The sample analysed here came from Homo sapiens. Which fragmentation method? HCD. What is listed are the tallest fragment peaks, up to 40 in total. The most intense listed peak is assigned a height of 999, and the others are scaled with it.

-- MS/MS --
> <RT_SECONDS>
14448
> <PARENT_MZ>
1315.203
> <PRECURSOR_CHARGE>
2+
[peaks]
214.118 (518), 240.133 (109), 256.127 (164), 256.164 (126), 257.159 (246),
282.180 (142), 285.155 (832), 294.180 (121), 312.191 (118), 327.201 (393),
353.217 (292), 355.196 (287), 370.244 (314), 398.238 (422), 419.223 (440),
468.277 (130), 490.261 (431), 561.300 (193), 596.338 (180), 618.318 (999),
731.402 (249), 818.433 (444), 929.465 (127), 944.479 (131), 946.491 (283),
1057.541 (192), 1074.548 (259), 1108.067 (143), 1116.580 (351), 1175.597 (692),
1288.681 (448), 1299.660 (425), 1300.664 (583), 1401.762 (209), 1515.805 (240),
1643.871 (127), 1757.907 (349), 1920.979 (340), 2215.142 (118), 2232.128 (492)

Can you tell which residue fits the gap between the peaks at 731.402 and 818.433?
Observed difference: 87.031. Matching residue: serine (S). Residue mass: 87.032.

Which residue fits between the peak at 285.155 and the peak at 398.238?
The observed gap, 113.083, agrees with the residue mass of leucine or isoleucine (L/I), 113.084.

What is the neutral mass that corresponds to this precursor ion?
The neutral mass is 2628.391 Da, from (m/z − 1.00728) × 2.

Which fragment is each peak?
419.22: y(4)+ | 490.26: y(5)+ +A | 561.30: y(6)+ +A | 618.32: y(7)+ +G | 731.40: y(8)+ +I | 818.43: y(9)+ +S | 946.49: y(10)+ +Q | 1074.55: y(11)+ +Q | 1175.60: y(12)+ +T | 1288.68: y(13)+ +L | 1401.76: y(14)+ +L | 1515.81: y(15)+ +N | 1643.87: y(16)+ +Q | 1757.91: y(17)+ +N | 1920.98: y(18)+ +Y | 1116.58: y(21)++ +PTL | 214.12: b(3)+ +AAA | 285.16: b(4)+ +A | 398.24: b(5)+ +L | 596.34: b(7)+ +PT | 257.16: y(2)-H2O+ | 929.47: y(10)-NH3+ | 2215.14: y(21)-NH3+ | 1108.07: y(21)-NH3++ | 370.24: a(5)+ | 256.16: AAL internal | 282.18: ALP internal | 294.18: LPT-H2O internal | 312.19: LPT internal | 327.20: AAAL internal | 353.22: AALP internal

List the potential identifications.
AAAALPTLYNQNLLTQQSIGAAGSQK, probability 99%

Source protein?
CUGBP Elav-like family member 1 (CELF1, Q92879), residues 370 to 395.